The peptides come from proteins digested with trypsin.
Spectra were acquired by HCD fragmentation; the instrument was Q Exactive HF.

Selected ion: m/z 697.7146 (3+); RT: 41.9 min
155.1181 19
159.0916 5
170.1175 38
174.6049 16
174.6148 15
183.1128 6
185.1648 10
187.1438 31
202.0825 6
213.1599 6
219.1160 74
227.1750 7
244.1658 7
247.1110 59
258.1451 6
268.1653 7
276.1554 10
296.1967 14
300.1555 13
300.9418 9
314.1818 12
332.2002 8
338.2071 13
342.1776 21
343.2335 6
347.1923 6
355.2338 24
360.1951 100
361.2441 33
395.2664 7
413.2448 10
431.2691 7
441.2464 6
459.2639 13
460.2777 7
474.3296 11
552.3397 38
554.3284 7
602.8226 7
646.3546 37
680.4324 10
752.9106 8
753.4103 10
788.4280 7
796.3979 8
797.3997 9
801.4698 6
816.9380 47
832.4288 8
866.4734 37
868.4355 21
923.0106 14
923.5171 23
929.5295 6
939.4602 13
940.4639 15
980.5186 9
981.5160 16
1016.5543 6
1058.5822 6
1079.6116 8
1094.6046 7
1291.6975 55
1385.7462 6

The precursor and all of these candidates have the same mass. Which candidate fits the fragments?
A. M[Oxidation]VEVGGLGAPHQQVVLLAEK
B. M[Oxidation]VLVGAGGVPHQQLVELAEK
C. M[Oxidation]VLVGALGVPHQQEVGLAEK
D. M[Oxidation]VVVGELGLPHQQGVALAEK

Selected: B, M[Oxidation]VLVGAGGVPHQQLVELAEK. Matching b and y ions: 5 for A, 15 for B, 11 for C and 5 for D.

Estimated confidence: 99%
Ions assigned: [(183.1128, "b2-CH4SO"), (185.1648, "int(VL-CO)"), (213.1599, "int(VL)"), (219.1160, "a2"), (247.1110, "b2"), (258.1451, "y2-H2O"), (276.1554, "y2"), (296.1967, "b3-CH4SO"), (332.2002, "a3"), (347.1923, "y3"), (360.1951, "b3"), (395.2664, "b4-CH4SO"), (431.2691, "a4"), (459.2639, "b4"), (460.2777, "y4"), (646.3546, "y11^2"), (752.9106, "y14^2"), (753.4103, "y14^2 13C"), (788.4280, "y15^2"), (801.4698, "y7"), (816.9380, "y16^2"), (866.4734, "y17^2"), (923.0106, "y18^2"), (923.5171, "y18^2 13C"), (929.5295, "y8"), (1291.6975, "y11"), (1385.7462, "b14-H2O")]